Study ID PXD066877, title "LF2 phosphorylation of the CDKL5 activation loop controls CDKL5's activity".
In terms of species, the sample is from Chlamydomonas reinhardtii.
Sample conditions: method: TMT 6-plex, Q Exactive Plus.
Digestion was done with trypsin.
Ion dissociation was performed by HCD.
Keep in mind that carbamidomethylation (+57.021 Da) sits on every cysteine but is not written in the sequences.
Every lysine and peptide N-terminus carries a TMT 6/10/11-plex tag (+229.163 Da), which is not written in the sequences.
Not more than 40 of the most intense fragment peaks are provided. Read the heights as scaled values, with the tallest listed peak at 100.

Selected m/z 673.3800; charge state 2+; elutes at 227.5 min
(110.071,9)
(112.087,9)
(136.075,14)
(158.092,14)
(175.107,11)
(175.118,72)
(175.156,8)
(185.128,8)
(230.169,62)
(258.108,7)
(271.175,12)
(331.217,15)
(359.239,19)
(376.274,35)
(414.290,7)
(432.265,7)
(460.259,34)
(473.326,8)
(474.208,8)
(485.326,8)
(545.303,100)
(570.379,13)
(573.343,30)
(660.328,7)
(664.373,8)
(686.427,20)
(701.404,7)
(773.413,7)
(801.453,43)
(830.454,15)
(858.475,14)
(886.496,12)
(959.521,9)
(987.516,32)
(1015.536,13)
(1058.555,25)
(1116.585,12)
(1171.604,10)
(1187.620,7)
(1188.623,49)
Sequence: TEIIDGEALR (prob. 99%)
Modified residues: only the fixed ones
Elemental formula: C55[13C]4H101N14[15N]O20
Theoretical neutral mass: 1344.7452 Da
Cleavages seen: 9 of 9
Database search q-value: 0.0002
Observed mass: 1344.745 Da
Annotated peaks: y1 +R at 175.118 | y3 +AL at 359.239 | y5 +GE at 545.303 | y6 +D at 660.328 | y7 +I at 773.413 | y8 +I at 886.496 | y9 +E at 1015.536 | b1 +T at 331.217 | b2 +E at 460.259 | b3 +I at 573.343 | b4 +I at 686.427 | b5 +D at 801.453 | b6 +G at 858.475 | b7 +E at 987.516 | b8 +A at 1058.555 | y1-NH3 at 158.092 | y2-NH3 at 271.175 | a2 at 432.265 | a7 at 959.521 | p-H2O²⁺ at 664.373 | int AL at 185.128 | int GEA at 258.108 | imm R-NH3 at 112.087 | tag ion at 230.169